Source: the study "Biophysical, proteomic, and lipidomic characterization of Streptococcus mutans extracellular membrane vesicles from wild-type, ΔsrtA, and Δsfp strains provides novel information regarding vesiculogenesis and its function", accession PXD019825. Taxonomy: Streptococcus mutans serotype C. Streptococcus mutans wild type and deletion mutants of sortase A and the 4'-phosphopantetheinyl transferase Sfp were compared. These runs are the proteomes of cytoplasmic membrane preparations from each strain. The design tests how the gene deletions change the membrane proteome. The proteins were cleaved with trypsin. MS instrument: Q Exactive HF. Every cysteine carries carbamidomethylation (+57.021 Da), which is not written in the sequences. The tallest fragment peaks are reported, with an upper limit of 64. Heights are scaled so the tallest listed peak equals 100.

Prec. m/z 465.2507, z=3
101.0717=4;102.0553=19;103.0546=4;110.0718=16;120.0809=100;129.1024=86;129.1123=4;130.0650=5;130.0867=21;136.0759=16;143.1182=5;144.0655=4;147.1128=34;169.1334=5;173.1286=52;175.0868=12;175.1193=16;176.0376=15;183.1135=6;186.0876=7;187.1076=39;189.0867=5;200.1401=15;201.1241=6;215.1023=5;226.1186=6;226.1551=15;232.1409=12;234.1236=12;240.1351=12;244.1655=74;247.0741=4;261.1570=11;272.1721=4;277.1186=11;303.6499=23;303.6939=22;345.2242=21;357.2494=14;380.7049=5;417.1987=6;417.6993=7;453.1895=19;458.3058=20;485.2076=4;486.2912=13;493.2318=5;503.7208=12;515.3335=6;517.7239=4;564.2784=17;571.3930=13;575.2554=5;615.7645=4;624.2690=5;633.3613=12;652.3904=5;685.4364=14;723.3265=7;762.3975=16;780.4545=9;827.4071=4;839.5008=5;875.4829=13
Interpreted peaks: y1 = 147.1128, y2 = 244.1655, y3 = 357.2494, y4 = 486.2912, y5 = 633.3613, y6 = 762.3975, y7 = 875.4829, y1-H2O = 129.1024, y1-NH3 = 130.0867, y2-H2O = 226.1551, a2 = 234.1236, imm E = 102.0553, imm F = 120.0809
Candidate sequences:
* NFEKIEFELPK - 99%
Monoisotopic mass: 1392.7289 Da
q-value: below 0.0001
Protein: Gramicidin S synthetase (SMU_1341c, Q8DTJ6)
Protein positions: 354-364
Organism: Streptococcus mutans